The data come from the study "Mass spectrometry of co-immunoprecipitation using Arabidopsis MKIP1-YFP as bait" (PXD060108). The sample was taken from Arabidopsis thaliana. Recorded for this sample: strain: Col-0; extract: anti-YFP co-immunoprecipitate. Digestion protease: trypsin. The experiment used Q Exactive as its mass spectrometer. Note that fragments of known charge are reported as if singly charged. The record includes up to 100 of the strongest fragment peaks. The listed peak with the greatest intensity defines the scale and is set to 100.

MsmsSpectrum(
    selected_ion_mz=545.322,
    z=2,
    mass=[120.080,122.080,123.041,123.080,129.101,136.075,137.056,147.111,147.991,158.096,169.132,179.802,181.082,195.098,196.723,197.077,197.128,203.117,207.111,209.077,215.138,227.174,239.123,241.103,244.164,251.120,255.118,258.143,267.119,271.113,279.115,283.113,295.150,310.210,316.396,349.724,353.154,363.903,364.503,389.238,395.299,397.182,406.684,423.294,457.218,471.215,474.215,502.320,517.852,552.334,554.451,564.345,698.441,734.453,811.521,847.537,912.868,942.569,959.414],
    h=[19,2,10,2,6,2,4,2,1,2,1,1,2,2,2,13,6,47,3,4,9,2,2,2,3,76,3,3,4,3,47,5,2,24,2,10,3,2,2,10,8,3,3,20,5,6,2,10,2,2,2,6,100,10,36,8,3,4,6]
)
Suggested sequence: FMLPVLLEK (0.99)
Modified residues: none
Formula: C53H88N10O12S
Intensity explained: 65%
Bond coverage: 6 of 8
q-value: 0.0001
Measured neutral mass: 1088.629 Da
Residues the ladder does not order: P4-V5, L7-E8
Peak annotations: 120.080 [immonium F]; 129.101 [y1-H2O+]; 147.111 [y1+]; 169.132 [int PV-CO]; 197.128 [int PV]; 227.174 [int LL]; 251.120 [a2+]; 258.143 [y2-H2O+]; 279.115 [b2+]; 310.210 [int LPV]; 349.724 [y6++]; 389.238 [y3+]; 423.294 [int LPVL]; 502.320 [y4+]; 552.334 [int PVLLE]; 698.441 [y6+]; 811.521 [y7+]; 942.569 [y8+]